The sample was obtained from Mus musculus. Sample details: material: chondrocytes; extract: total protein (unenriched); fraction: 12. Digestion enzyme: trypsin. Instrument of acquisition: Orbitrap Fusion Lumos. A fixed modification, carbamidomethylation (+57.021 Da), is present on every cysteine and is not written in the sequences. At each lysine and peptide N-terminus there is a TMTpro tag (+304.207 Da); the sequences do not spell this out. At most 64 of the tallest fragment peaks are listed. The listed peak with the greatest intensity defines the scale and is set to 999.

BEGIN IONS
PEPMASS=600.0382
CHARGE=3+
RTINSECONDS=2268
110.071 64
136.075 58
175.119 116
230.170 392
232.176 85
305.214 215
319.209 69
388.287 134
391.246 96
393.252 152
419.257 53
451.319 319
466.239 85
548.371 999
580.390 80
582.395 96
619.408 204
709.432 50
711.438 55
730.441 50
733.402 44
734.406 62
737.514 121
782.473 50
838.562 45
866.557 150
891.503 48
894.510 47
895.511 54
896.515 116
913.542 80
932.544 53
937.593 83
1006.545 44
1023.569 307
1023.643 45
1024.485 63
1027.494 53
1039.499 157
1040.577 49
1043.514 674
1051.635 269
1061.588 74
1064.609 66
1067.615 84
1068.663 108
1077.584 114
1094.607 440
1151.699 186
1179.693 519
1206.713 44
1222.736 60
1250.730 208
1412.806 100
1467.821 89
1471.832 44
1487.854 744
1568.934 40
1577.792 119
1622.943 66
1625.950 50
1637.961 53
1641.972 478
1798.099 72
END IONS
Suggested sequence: KEANQAPK
ID confidence: 0.99
PTMs: only the fixed ones; Elemental formula: C61[13C]21H139N15[15N]6O22; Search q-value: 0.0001; From protein: Leucine-rich repeat-containing protein 59 (Lrrc59, Q922Q8); Position in protein: 219-226; Order taken from the database: none
Peaks accounted for:
tag ion: 305.214
y1: 451.319
y2: 548.371
y3: 619.408
y4-NH3: 730.441
b1: 737.514
a2: 838.562
b2: 866.557
y6: 932.544
b3: 937.593
a4: 1023.643
b4: 1051.635
y7: 1061.588
a5: 1151.699
b5: 1179.693
a6: 1222.736
b6: 1250.730
parent: 1798.099